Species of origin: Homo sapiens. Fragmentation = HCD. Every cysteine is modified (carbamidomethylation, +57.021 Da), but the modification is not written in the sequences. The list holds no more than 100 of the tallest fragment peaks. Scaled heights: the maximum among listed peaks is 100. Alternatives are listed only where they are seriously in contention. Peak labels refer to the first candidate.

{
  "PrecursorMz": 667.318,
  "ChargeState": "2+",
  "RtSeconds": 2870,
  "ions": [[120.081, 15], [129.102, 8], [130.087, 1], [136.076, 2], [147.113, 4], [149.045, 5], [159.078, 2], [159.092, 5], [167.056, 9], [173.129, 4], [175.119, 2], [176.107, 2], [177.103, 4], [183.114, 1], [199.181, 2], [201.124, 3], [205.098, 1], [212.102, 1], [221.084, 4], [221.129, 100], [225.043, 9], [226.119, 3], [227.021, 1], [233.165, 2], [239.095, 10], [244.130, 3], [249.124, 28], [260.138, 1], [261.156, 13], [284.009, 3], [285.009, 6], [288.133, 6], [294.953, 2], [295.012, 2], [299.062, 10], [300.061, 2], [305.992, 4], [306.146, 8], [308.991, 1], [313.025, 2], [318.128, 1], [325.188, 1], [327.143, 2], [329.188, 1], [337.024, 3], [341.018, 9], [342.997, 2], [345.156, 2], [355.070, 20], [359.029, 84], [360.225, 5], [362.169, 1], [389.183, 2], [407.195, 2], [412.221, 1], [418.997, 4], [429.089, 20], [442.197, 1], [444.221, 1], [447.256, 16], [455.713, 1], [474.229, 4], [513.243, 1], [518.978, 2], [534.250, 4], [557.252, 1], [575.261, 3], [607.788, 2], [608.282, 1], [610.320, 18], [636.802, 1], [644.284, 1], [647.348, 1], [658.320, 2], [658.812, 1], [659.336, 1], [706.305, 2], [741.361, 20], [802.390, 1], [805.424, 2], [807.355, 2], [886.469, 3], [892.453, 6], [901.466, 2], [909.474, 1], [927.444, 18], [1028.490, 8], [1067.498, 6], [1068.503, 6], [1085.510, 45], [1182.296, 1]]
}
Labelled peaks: 147.113 (y1); 261.156 (y2); 360.225 (y3); 447.256 (y4); 610.320 (y5); 741.361 (y6); 927.444 (y7); 1028.490 (y8); 1085.510 (y9); 249.124 (b2); 306.146 (b3); 407.195 (b4); 129.102 (y1-18); 130.087 (y1-17); 244.130 (y2-17); 455.713 (y7-17^2); 1067.498 (y9-18); 534.250 (y9-18^2); 607.788 (y10-18^2); 608.282 (y10-17^2); 288.133 (b3-18); 389.183 (b4-18); 575.261 (b5-18); 706.305 (b6-18); 221.129 (a2); 159.078 (int(GT)); 177.103 (int(FG-28)); 205.098 (int(FG)); 318.128 (int(WM)); 345.156 (int(GTW)); 120.081 (F immonium); 136.076 (Y immonium); 159.092 (W immonium); 1068.503 (y9-18 isotope)
Top hit: TFGTWMYSVNK - 99%
Theoretical neutral mass: 1332.6173 Da; Backbone bonds with an ion: 9 of 10; Order not fixed by the main ion series: T1-F2